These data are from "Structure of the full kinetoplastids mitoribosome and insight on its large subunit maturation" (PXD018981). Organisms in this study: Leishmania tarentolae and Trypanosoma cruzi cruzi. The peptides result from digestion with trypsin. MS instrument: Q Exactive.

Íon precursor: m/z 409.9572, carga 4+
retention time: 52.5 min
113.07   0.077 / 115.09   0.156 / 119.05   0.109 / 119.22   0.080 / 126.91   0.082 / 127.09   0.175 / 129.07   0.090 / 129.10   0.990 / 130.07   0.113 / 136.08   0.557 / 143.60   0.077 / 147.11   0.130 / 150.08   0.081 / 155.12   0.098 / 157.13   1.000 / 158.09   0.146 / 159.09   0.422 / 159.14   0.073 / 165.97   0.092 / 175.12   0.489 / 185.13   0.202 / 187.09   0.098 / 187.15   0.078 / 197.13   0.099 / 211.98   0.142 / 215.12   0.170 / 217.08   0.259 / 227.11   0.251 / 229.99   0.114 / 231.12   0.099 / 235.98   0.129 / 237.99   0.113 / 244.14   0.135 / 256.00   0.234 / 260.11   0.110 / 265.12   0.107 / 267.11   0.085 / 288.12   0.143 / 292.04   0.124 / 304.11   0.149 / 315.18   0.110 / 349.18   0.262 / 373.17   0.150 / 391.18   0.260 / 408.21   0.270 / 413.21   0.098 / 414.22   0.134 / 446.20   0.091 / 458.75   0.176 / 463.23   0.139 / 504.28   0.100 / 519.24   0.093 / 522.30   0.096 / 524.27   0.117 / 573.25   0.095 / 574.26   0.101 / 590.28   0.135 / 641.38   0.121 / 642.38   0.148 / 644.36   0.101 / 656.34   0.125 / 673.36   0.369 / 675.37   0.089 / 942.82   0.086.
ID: KMMQAMSRPLNSSR
Estimated probability: 0.99
Modifications: none | Precursor mass error: -0.6 ppm | Explained intensity: 24% | Bonds covered: 8 of 13 | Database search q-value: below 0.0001 | Species: Leishmania tarentolae
Fragment ions:
175.12: y1
349.18: y3
463.23: y4
673.36: y6
458.75: y8++
524.27: y9++
391.18: b3
519.24: b4
590.28: b5
158.09: y1-NH3
244.14: y2-H2O
446.20: y4-NH3
373.17: b3-H2O
187.09: b3-H2O++
573.25: b5-NH3